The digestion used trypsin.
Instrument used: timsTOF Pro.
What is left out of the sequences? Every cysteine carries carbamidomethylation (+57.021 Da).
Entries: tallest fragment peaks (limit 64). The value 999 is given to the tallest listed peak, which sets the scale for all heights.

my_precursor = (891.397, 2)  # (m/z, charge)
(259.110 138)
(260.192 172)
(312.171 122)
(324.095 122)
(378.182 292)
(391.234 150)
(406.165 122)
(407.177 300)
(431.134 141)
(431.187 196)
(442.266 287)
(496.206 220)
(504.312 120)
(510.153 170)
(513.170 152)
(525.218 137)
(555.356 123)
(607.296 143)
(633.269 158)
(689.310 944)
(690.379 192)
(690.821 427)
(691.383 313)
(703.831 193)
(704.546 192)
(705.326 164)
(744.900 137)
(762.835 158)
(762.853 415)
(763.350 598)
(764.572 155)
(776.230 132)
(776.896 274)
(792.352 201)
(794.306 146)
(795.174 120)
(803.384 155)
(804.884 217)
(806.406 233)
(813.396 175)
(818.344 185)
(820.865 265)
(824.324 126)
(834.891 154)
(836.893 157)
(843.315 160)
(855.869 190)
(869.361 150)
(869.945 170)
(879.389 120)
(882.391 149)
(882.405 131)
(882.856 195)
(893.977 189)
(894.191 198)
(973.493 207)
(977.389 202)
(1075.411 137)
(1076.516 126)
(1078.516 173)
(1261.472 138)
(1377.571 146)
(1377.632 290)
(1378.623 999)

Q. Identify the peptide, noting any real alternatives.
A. AADFPSDWSDGEIMLK (99%)

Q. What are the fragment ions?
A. 260.19 [y2]; 391.23 [y3]; 431.19 [internal ADFP]; 504.31 [y4]; 689.31 [y12^2]; 690.38 [y6]; 762.85 [y13^2]; 763.35 [y13^2+i]; 855.87 [y15^2]; 882.41 [precursor-18^2]; 977.39 [b9]; 1078.52 [y9]; 1377.63 [y12]

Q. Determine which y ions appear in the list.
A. y2, y3, y4, y6, y9, y12, y13 and y15.

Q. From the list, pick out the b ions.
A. b9.